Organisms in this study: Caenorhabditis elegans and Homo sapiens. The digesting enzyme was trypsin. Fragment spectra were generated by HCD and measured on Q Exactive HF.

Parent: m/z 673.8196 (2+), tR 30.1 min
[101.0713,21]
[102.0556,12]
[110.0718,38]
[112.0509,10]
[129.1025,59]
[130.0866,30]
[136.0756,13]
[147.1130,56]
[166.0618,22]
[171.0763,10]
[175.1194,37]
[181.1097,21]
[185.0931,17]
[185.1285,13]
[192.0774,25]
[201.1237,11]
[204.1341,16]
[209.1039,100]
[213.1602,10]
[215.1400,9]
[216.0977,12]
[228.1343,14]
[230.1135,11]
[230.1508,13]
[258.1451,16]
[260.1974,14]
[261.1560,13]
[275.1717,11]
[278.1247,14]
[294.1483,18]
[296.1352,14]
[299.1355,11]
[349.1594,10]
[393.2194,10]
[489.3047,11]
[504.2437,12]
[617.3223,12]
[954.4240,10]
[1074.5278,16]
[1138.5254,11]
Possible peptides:
- AHSALTEEDVM(ox)K | likely
Observed mass: 1345.625 Da
Fragment matches:
102.0556	immonium E
110.0718	immonium H
129.1025	y1-18
130.0866	y1-17
147.1130	y1
181.1097	a2
185.1285	internal AL
209.1039	b2
215.1400	internal LT
230.1508	y2-64
278.1247	b3-18
294.1483	y2
296.1352	b3
349.1594	b4-18
393.2194	y3
954.4240	b9
1074.5278	y10-64
1138.5254	y10